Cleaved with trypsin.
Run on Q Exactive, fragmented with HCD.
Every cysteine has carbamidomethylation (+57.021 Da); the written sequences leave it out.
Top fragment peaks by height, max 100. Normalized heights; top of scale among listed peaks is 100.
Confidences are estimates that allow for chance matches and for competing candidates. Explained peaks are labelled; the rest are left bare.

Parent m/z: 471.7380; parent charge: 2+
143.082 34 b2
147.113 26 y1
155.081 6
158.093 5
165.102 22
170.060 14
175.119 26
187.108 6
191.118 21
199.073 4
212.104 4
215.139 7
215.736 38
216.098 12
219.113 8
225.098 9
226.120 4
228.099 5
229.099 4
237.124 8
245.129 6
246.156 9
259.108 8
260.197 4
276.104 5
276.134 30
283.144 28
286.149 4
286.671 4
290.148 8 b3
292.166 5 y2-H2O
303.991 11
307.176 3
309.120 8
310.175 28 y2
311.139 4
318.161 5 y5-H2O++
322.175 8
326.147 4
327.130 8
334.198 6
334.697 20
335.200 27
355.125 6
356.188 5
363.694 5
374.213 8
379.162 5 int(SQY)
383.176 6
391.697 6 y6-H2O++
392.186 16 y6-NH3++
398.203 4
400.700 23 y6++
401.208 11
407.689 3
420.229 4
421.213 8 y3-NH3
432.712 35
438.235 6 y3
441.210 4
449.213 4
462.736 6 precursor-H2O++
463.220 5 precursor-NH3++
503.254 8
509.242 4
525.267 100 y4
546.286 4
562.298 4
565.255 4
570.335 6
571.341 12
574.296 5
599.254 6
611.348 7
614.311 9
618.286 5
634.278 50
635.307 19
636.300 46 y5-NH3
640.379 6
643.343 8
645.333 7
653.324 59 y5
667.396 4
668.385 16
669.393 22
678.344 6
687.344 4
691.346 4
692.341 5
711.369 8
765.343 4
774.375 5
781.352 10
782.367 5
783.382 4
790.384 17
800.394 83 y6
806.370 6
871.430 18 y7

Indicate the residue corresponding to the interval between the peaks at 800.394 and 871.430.
They sit 71.036 apart, and that matches alanine (A) (residue mass 71.037).

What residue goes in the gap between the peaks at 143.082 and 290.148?
For a gap of 147.066, the match is phenylalanine (F), with residue mass 147.068.

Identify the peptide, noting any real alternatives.
AAFQSQYK
Assignment confidence: 99%
Other contenders: -

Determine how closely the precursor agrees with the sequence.
Since the calculated m/z is 471.7376, the error works out to +0.8 ppm.